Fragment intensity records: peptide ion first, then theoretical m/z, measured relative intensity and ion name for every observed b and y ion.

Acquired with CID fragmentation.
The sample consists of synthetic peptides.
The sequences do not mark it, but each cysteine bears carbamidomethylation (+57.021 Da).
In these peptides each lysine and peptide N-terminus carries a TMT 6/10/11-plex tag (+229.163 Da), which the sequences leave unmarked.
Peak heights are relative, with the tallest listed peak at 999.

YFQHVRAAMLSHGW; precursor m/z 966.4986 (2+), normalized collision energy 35
  393.234 120 b1
  399.178 80 y3
  401.189 30 y7 2+
  436.708 10 y8 2+
  486.210 90 y4
  514.758 20 y9 2+
  540.302 90 b2
  566.317 50 b7 2+
  599.294 90 y5
  601.835 100 b8 2+
  632.822 60 y11 2+
  667.355 150 b9 2+
  668.361 220 b3
  696.851 20 y12 2+
  723.898 190 b10 2+
  730.334 100 y6
  767.414 340 b11 2+
  770.385 130 y13 2+
  801.371 140 y7
  805.419 230 b4
  835.943 689 b12 2+
  864.454 999 b13 2+
  872.408 150 y8
  904.488 220 b5
  1028.509 250 y9
  1060.589 110 b6
  1127.578 110 y10
  1131.626 90 b7
  1202.663 130 b8
  1264.637 200 y11
  1333.704 140 b9
  1392.695 70 y12
  1446.788 290 b10
  1533.820 90 b11
  1539.764 100 y13
  1670.879 10 b12
  1727.900 20 b13

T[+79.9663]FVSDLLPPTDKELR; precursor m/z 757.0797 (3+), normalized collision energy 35
  288.203 100 y2
  387.755 120 y4 2+
  411.184 70 b1
  544.319 30 y7 2+
  558.253 20 b2
  592.845 999 y8 2+
  649.388 70 y9 2+
  657.321 60 b3
  705.930 440 y10 2+
  744.353 20 b4
  763.443 10 y11 2+
  774.503 40 y4
  806.959 110 y12 2+
  856.493 80 y13 2+
  859.380 190 b5
  930.027 270 y14 2+
  972.464 140 b6
  990.578 30 y6
  991.518 90 b13 2+
  1048.060 40 b14 2+
  1085.548 160 b7
  1087.631 70 y7
  1184.684 250 y8
  1495.728 10 b11

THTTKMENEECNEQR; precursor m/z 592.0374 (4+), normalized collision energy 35
  175.119 29 y1
  303.178 174 y2
  331.218 29 b1
  335.690 14 b4 2+
  343.215 29 b5 3+
  353.650 29 y5 2+
  386.895 58 b6 3+
  418.172 29 y6 2+
  429.909 116 b7 3+
  432.220 101 y3
  468.277 217 b2
  510.938 492 b9 3+
  514.319 101 b5 2+
  539.715 87 y8 2+
  546.263 319 y4
  553.952 999 b10 3+
  565.926 145 y11 3+
  579.839 304 b6 2+
  599.608 14 y12 3+
  607.295 159 b11 3+
  633.291 43 y13 3+
  644.360 159 b7 2+
  645.310 159 b12 3+
  669.756 29 y10 2+
  670.372 29 b4
  678.977 43 y14 3+
  688.324 188 b13 3+
  701.382 159 b8 2+
  706.294 434 y5
  731.010 87 b14 3+
  765.903 159 b9 2+
  830.424 232 b10 2+
  835.336 130 y6
  848.385 29 y11 2+
  910.440 29 b11 2+
  964.379 29 y7
  967.461 14 b12 2+
  1078.422 14 y8

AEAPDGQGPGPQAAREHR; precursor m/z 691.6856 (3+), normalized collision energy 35
  301.207 30 b1
  312.178 190 y2
  430.250 150 b2
  441.220 10 y3
  482.757 30 y8 2+
  501.287 170 b3
  559.794 30 y10 2+
  588.305 40 y11 2+
  597.322 10 y4
  652.334 30 y12 2+
  668.359 30 y5
  680.845 999 y13 2+
  713.367 599 b5
  770.388 20 b6
  786.885 60 y15 2+
  816.918 70 b15 2+
  822.404 60 y16 2+
  867.454 150 y7
  881.440 619 b16 2+
  886.925 40 y17 2+
  898.447 80 b7
  949.969 410 b17 2+
  955.468 80 b8
  1021.529 20 y9
  1109.542 10 b10
  1118.581 10 y10

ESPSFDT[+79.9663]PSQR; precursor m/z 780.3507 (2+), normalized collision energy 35
  303.178 30 y2
  359.213 70 b1
  390.210 30 y3
  446.245 80 b2
  487.262 999 y4
  543.298 20 b3
  630.330 30 b4
  668.276 90 y5
  892.425 440 b6
  930.372 20 y7
  1017.404 30 y8
  1073.439 40 b7
  1114.456 50 y9
  1201.489 30 y10
  1385.582 30 b10

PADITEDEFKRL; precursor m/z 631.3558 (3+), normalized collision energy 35
  288.203 11 y2
  323.234 11 y3 2+
  396.768 138 y4 2+
  398.260 42 b2
  461.290 999 y5 2+
  513.287 531 b3
  518.803 361 y6 2+
  583.324 32 y7 2+
  633.848 21 y8 2+
  645.461 11 y3
  690.390 819 y9 2+
  727.419 64 b5
  747.904 32 y10 2+
  783.422 53 y11 2+
  792.529 21 y4
  802.932 64 b10 2+
  856.461 128 b6
  921.572 21 y5
  971.488 393 b7
  1036.599 11 y6
  1100.531 53 b8

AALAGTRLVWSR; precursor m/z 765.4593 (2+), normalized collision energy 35
  301.207 500 b1
  372.244 642 b2
  435.772 214 b7 2+
  448.230 143 y3
  459.269 71 y7 2+
  485.328 785 b3
  492.314 143 b8 2+
  523.299 143 y9 2+
  541.848 214 b9 2+
  547.299 214 y4
  556.366 571 b4
  579.841 143 y10 2+
  613.387 214 b5
  615.359 143 y11 2+
  634.887 500 b10 2+
  660.383 500 y5
  678.404 999 b11 2+
  714.435 500 b6
  816.484 143 y6
  870.536 357 b7
  917.532 143 y7
  974.553 214 y8
  983.620 143 b8
  1045.590 143 y9
  1082.688 428 b9
  1229.711 71 y11
  1268.768 214 b10
  1355.800 714 b11

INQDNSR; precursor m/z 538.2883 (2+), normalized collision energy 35
  175.119 80 y1
  262.151 30 y2
  343.254 110 b1
  376.194 749 y3
  457.297 100 b2
  491.221 60 y4
  585.356 70 b3
  619.279 30 y5
  700.383 999 b4
  733.322 220 y6
  814.426 120 b5
  901.458 130 b6

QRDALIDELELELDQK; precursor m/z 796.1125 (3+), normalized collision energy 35
  315.182 90 b3 2+
  358.229 10 b1
  376.276 120 y1
  407.243 20 b5 2+
  463.785 50 b6 2+
  487.790 150 y6 2+
  504.334 340 y2
  521.298 360 b7 2+
  585.819 220 b8 2+
  619.361 380 y3
  629.357 90 b3
  642.361 190 b9 2+
  700.394 20 b4
  706.883 809 b10 2+
  732.445 350 y4
  763.425 490 b11 2+
  813.478 50 b5
  827.946 999 b12 2+
  843.972 60 y12 2+
  861.488 280 y5
  884.488 470 b13 2+
  926.562 30 b6
  942.002 639 b14 2+
  974.572 150 y6
  1006.031 210 b15 2+
  1015.054 10 y15 2+
  1041.589 50 b7
  1103.615 60 y7
  1170.632 20 b8
  1216.699 30 y8
  1283.716 30 b9
  1345.741 70 y9
  1412.758 40 b10
  1525.842 20 b11
  1757.973 20 y13

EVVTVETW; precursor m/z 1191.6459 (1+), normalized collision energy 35
  359.213 90 b1
  458.281 210 b2
  557.350 360 b3
  658.397 390 b4
  757.466 490 b5
  886.508 999 b6
  987.556 819 b7

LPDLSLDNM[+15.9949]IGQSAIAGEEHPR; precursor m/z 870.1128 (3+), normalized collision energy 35
  272.172 167 y2
  343.254 333 b1
  409.231 111 y3
  490.251 222 y9 2+
  533.767 56 y10 2+
  538.273 277 y4
  555.334 277 b3
  597.797 56 y11 2+
  626.307 167 y12 2+
  667.316 222 y5
  668.418 389 b4
  682.849 111 y13 2+
  724.337 833 y6
  755.450 333 b5
  756.367 222 y14 2+
  795.374 999 y7
  813.389 500 y15 2+
  908.458 610 y8
  927.444 277 y17 2+
  970.960 56 y18 2+
  979.496 389 y9
  983.561 389 b7
  1027.502 222 y19 2+
  1066.528 500 y10
  1085.016 167 y20 2+
  1097.604 167 b8
  1133.542 222 y21 2+
  1169.083 277 b20 2+
  1194.586 111 y11
  1217.610 333 b21 2+
  1244.639 333 b9
  1251.608 444 y12
  1357.724 333 b10
  1364.692 277 y13
  1414.745 56 b11
  1542.803 56 b12

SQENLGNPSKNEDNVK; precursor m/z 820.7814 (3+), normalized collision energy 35
  295.197 10 y3 2+
  317.202 61 b1
  376.276 212 y1
  417.232 20 y5 2+
  445.261 61 b2
  474.253 50 y6 2+
  475.344 131 y2
  574.303 161 b3
  589.387 484 y3
  652.882 91 y7 2+
  688.346 161 b4
  696.398 50 y8 2+
  704.414 151 y4
  744.925 777 y9 2+
  757.422 182 b10 2+
  801.430 192 b5
  814.444 161 b11 2+
  830.457 101 y11 2+
  833.457 81 y5
  858.452 61 b6
  878.965 182 b12 2+
  886.999 101 y12 2+
  936.479 999 b13 2+
  944.020 232 y13 2+
  947.500 131 y6
  972.495 404 b7
  993.500 172 b14 2+
  1008.542 101 y14 2+
  1043.034 202 b15 2+
  1069.548 30 b8
  1072.571 91 y15 2+
  1156.580 30 b9
  1304.757 30 y7
  1391.789 10 y8
  1488.842 40 y9
  1871.950 20 b13

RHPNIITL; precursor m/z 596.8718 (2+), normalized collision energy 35
  233.150 40 y2
  367.717 360 b4 2+
  386.271 100 b1
  424.259 539 b5 2+
  459.318 40 y4
  480.801 999 b6 2+
  523.330 140 b2
  531.325 500 b7 2+
  573.361 40 y5
  670.413 60 y6
  734.426 20 b4
  807.472 50 y7
  847.510 60 b5
  960.594 90 b6

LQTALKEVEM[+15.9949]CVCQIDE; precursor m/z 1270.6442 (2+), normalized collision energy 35
  471.313 28 b2
  572.361 55 b3
  643.398 55 b4
  664.261 55 y5
  671.429 55 b8 2+
  735.950 139 b9 2+
  756.482 83 b5
  809.468 55 b10 2+
  889.483 166 b11 2+
  939.017 139 b12 2+
  949.449 55 y13 2+
  1019.033 139 b13 2+
  1070.395 83 y8
  1083.062 833 b14 2+
  1099.521 55 y16 2+
  1113.740 194 b6
  1139.604 555 b15 2+
  1197.118 999 b16 2+
  1199.438 83 y9
  1242.782 278 b7
  1341.851 166 b8
  1470.893 166 b9
  1617.929 55 b10
  1784.807 55 y12
  1877.028 83 b12